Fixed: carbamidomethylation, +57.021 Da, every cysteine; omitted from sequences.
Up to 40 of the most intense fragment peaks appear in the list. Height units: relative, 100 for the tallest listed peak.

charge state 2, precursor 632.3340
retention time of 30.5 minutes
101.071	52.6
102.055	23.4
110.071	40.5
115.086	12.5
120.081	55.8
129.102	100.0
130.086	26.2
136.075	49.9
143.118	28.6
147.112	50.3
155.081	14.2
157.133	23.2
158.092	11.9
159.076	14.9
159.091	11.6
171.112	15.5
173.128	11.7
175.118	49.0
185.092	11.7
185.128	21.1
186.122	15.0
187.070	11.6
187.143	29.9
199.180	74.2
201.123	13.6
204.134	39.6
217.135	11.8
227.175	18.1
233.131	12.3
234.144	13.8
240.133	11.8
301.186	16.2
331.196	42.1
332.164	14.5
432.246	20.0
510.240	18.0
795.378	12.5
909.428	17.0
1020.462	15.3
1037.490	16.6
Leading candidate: LIQNSFETPSK
Est. probability: 0.99
Error: +2.2 ppm | Source protein: Uncharacterized protein (PTTT1_LOCUS21445, A0A8J9S8L0) | Residues: 88-98 | Precursor neutral mass: 1262.653 Da
Peak labels:
- 101.071: immonium Q
- 102.055: immonium E
- 120.081: immonium F
- 129.102: y(1)-H2O
- 130.086: y(1)-NH3
- 147.112: y(1)
- 199.180: a(2)
- 227.175: b(2)
- 234.144: y(2)
- 331.196: y(3)
- 432.246: y(4)
- 510.240: y(9)-H2O²⁺
- 795.378: y(7)
- 909.428: y(8)
- 1020.462: y(9)-NH3
- 1037.490: y(9)

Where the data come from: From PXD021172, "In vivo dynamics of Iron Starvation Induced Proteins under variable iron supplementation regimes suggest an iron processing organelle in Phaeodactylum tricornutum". The analysed material came from Phaeodactylum tricornutum. Sample details: material: cells. Proteins were digested with trypsin. The instrument was Q Exactive Plus.